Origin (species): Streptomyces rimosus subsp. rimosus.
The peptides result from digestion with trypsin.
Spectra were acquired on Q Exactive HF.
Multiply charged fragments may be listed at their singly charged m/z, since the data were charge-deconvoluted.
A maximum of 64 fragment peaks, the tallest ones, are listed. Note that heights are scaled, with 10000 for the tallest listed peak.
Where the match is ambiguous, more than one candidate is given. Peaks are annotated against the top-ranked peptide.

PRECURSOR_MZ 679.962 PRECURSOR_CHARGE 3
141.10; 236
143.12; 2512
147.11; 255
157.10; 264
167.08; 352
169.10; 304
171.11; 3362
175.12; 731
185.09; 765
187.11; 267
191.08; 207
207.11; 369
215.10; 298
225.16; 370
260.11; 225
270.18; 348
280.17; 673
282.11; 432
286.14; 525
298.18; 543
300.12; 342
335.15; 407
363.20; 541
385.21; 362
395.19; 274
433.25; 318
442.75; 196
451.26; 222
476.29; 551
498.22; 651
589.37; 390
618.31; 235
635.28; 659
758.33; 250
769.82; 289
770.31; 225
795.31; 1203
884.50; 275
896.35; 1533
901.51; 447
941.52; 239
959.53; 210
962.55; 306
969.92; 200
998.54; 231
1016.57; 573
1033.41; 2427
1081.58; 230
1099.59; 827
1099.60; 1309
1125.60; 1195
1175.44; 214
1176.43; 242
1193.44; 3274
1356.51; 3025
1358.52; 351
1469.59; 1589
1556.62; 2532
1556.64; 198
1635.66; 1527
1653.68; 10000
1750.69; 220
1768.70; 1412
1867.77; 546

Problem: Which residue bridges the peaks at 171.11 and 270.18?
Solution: Gap of 99.07 observed, consistent with residue mass 99.07 for valine (V).

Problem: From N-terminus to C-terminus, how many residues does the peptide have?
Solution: It contains 16 residues.

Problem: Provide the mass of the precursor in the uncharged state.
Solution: Computed: 2036.864 Da. Method: (m/z − 1.00728) × 3.

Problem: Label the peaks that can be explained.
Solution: 143.12 a2 | 157.10 int. PS-CO | 167.08 int. PS-H2O | 171.11 b2 | 175.12 y1 | 185.09 int. PS | 187.11 int. VD-CO | 215.10 int. VD | 270.18 b3 | 280.17 int. PSL-H2O | 282.11 int. DPS-H2O | 286.14 int. AVD | 298.18 int. PSL | 300.12 int. DPS | 335.15 y2 | 385.21 b4 | 498.22 y3 | 635.28 y4 | 758.33 int. PSLYC(cam)H | 769.82 y11-H2O^2+ | 770.31 y11-NH3^2+ | 795.31 y5 | 896.35 y6 | 969.92 y15^2+ | 1033.41 y7 | 1175.44 y8-H2O | 1176.43 y8-H2O iso1 | 1193.44 y8 | 1356.51 y9 | 1469.59 y10 | 1556.62 y11 | 1635.66 y12-H2O | 1653.68 y12 | 1750.69 y13-H2O | 1768.70 y13 | 1867.77 y14

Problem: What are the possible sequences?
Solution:
1. VAVDPSLYC(cam)HTC(cam)HYC(cam)R (99%)

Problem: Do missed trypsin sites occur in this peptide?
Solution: No site was missed.